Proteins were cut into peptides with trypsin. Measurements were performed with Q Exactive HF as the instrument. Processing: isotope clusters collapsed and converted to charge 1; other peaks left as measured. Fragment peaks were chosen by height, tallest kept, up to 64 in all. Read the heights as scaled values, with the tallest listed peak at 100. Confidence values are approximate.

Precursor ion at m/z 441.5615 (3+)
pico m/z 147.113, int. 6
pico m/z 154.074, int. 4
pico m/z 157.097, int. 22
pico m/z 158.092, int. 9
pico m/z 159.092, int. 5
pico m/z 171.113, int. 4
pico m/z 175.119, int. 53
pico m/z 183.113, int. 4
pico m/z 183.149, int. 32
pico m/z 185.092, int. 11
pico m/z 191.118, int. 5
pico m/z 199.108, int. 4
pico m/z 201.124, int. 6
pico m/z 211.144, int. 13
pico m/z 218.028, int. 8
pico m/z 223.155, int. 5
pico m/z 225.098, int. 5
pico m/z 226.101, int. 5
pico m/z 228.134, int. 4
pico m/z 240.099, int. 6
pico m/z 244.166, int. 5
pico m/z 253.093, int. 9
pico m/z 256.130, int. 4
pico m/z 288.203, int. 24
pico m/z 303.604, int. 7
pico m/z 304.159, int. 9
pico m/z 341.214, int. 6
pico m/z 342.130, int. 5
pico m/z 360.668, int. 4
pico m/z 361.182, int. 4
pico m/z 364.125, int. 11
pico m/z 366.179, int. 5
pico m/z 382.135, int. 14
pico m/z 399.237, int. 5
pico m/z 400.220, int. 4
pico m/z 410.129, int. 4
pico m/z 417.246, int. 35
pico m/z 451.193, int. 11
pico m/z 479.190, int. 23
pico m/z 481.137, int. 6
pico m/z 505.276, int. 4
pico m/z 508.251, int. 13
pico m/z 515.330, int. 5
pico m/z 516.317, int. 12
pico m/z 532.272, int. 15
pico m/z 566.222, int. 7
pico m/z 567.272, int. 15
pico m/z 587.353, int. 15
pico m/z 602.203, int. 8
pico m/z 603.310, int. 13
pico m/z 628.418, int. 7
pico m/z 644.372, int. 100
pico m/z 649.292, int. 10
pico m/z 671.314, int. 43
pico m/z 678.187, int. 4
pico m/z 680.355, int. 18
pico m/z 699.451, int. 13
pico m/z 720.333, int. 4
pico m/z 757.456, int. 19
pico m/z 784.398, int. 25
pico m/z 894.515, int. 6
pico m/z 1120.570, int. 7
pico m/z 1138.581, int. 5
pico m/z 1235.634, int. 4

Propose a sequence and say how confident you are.
SPEDHIGAVLER
Probability correct: 99%

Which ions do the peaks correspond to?
157.097 [a2]; 158.092 [y1-NH3]; 171.113 [internal-IG]; 175.119 [y1]; 185.092 [b2]; 225.098 [internal-DH-CO]; 228.134 [internal-GAV]; 253.093 [internal-DH]; 304.159 [y2]; 342.130 [internal-PED]; 364.125 [internal-EDH-H2O]; 366.179 [internal-DHI]; 382.135 [internal-EDH]; 399.237 [y3-H2O]; 400.220 [y3-NH3]; 417.246 [y3]; 479.190 [internal-PEDH]; 505.276 [y9++]; 516.317 [y4]; 566.222 [b5]; 587.353 [y5]; 644.372 [y6]; 649.292 [internal-PEDHIG]; 757.456 [y7]; 894.515 [y8]; 1120.570 [y10-H2O]; 1138.581 [y10]; 1235.634 [y11]

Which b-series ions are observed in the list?
b2 and b5.

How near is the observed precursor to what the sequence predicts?
Expected m/z 441.5615; deviation 0.0 ppm.